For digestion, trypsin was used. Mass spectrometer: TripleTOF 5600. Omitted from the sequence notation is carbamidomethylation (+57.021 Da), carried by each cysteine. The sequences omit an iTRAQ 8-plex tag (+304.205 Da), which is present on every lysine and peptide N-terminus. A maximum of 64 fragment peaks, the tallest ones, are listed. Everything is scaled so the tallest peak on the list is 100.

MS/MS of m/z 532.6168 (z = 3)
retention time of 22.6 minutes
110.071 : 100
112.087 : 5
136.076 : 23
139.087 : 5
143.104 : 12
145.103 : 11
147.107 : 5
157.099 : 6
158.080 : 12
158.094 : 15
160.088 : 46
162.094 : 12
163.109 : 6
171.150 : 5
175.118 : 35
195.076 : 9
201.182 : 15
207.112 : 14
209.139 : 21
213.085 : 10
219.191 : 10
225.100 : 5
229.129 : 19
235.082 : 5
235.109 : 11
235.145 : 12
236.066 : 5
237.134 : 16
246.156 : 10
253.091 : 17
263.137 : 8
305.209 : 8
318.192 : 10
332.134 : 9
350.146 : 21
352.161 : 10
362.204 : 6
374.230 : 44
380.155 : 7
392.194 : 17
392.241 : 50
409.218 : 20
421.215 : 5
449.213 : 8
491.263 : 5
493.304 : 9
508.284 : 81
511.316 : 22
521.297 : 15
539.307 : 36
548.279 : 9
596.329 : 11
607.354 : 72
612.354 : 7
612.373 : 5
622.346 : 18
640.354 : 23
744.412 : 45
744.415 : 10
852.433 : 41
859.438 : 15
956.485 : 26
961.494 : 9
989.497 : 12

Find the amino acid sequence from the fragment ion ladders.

Precursor m/z 532.6168 at 3+ works out to 1594.829 Da neutral mass.

y ions in order from the C-terminus, measured from water plus a proton (19.018):
y1 175.118: +156.100 = R
y2 246.156: +71.038 = A
y3 409.218: +163.062 = Y
y4 508.284: +99.066 = V
y5 607.354: +99.070 = V
y6 744.415: +137.061 = H
y7 859.438: +115.023 = D
y8 956.485: +97.047 = P
End of the y ladder to MH+: 639.35 = a stretch that the mass alone does not identify

We read the b series from the N-terminus, starting from a proton (1.007):
b1 392.241: +391.234 = S with the terminal +304.21
b2 539.307: +147.066 = F
b3 640.354: +101.047 = T
b5 852.433: +212.079 = a gap that may be D + P (this step gives no order)
b6 989.497: +137.064 = H

The peptide SFTPDHVVYAR is the match, with a theoretical mass of 1594.841 Da.

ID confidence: almost certain
Peaks accounted for: 175.118 (y1), 246.156 (y2), 409.218 (y3), 508.284 (y4), 607.354 (y5), 744.415 (y6), 859.438 (y7), 956.485 (y8), 392.241 (b1), 539.307 (b2), 640.354 (b3), 852.433 (b5), 989.497 (b6), 158.094 (y1-NH3), 229.129 (y2-NH3), 392.194 (y3-NH3), 491.263 (y4-NH3), 421.215 (y7-H2O++), 521.297 (b2-H2O), 622.346 (b3-H2O), 511.316 (a2), 612.373 (a3), 961.494 (a6), 209.139 (int. HV-CO), 213.085 (int. PD), 235.145 (int. VY-CO), 237.134 (int. HV), 253.091 (int. DH), 263.137 (int. VY), 350.146 (int. PDH), 352.161 (int. DHV), 362.204 (int. VVY), 449.213 (int. PDHV), 548.279 (int. PDHVV), 110.071 (immonium H), 112.087 (immonium R-NH3), 136.076 (immonium Y), 305.209 (whole tag)